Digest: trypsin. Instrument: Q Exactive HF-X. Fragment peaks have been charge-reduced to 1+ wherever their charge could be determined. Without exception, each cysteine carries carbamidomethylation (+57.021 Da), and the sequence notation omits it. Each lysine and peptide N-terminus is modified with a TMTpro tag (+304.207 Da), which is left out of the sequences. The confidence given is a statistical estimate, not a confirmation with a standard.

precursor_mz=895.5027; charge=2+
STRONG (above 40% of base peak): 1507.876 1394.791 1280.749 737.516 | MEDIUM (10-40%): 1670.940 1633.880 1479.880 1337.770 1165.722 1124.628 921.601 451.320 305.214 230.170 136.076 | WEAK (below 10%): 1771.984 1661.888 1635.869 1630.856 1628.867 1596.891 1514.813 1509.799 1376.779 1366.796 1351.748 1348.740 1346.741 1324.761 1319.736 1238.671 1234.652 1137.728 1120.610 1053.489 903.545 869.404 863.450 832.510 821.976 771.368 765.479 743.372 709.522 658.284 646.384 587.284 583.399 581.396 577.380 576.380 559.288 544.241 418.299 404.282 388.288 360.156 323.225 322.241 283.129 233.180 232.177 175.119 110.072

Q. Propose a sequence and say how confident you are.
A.
1. KPSPFDGGIYT (99%)

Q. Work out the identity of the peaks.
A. {"y2 +YT": 283.129, "y8": 869.404, "y10 +PS": 1053.489, "b1 +K": 737.516, "b3 +PS": 921.601, "b5 +PF": 1165.722, "b6 +D": 1280.749, "b7 +G": 1337.770, "b8 +G": 1394.791, "b9 +I": 1507.876, "b10 +Y": 1670.940, "b8-H2O": 1376.779, "a1": 709.522, "a5": 1137.728, "a8": 1366.796, "a9": 1479.880, "internal PFD": 360.156, "internal PSPFD": 544.241, "internal PFDGGI": 587.284, "Y immonium": 136.076, "intact tag": 305.214}

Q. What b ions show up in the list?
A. b1, b3, b5, b6, b7, b8, b9 and b10.